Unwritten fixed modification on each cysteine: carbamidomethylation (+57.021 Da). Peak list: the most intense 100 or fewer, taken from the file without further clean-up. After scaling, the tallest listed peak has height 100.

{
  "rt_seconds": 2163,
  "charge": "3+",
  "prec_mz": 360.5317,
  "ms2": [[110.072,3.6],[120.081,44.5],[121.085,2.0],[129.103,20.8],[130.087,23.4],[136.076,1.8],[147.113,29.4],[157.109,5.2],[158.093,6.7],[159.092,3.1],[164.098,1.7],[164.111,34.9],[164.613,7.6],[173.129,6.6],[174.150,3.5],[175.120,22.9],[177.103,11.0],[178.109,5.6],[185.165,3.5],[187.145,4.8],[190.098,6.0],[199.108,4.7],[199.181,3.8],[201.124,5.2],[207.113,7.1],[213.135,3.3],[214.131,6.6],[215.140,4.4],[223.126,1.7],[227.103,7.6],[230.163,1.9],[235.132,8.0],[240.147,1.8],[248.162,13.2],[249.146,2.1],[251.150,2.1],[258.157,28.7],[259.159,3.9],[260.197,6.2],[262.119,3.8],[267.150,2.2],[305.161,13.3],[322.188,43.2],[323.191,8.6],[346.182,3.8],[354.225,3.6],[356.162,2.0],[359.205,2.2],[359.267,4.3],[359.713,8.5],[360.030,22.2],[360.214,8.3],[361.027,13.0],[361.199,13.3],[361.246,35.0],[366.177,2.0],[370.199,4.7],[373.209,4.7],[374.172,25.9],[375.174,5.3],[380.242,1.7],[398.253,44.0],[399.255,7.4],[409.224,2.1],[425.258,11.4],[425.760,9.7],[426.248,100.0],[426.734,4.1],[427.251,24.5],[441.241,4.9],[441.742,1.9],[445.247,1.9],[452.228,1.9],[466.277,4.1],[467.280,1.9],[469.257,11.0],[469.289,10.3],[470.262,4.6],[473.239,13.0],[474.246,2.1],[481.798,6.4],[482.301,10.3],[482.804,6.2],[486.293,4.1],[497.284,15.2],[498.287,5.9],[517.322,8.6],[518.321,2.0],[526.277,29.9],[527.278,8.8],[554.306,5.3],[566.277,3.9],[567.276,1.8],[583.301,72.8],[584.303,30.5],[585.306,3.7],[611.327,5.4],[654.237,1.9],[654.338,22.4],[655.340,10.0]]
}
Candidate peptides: {"RTPAAGGFFR": "99%"}
Modifications: none; Elemental formula: C49H74N16O12; Calculated monoisotopic mass: 1078.5672 Da; Error: +5.6 ppm; Protein: Junctophilin-4 (JPH4, Q96JJ6); Species: Homo sapiens; Observed mass: 1078.573 Da
Peak identities:
* 426.248 = b4
* 583.301 = y5
* 120.081 = imm(F)
* 398.253 = a4
* 322.188 = y2
* 584.303 = y5 isotope
* 526.277 = y4
* 258.157 = b2
* 427.251 = b4 isotope
* 175.120 = y1
* 654.338 = y6
* 497.284 = b5
* 305.161 = y2-NH3
* 469.257 = y3
* 469.289 = a5
* 655.340 = y6 isotope
* 527.278 = y4 isotope
* 323.191 = y2 isotope
* 235.132 = y3(2+)
* 399.255 = a4 isotope
* 158.093 = y1-NH3
* 498.287 = b5 isotope
* 178.109 = b3(2+)
* 611.327 = b7
* 554.306 = b6
* 157.109 = y1-H2O
* 199.108 = internal TP
* 470.262 = y3 isotope
* 566.277 = y5-NH3
* 259.159 = b2 isotope
* 262.119 = internal GGF
* 585.306 = y5 2nd isotope
* 409.224 = b4-NH3
* 249.146 = b5(2+)
* 121.085 = imm(F) isotope
* 452.228 = y3-NH3
* 230.163 = a2
* 567.276 = y5-NH3 isotope
* 240.147 = b2-H2O

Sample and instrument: The sample was obtained from Homo sapiens. Proteins were cut into peptides with trypsin. Fragmentation by HCD.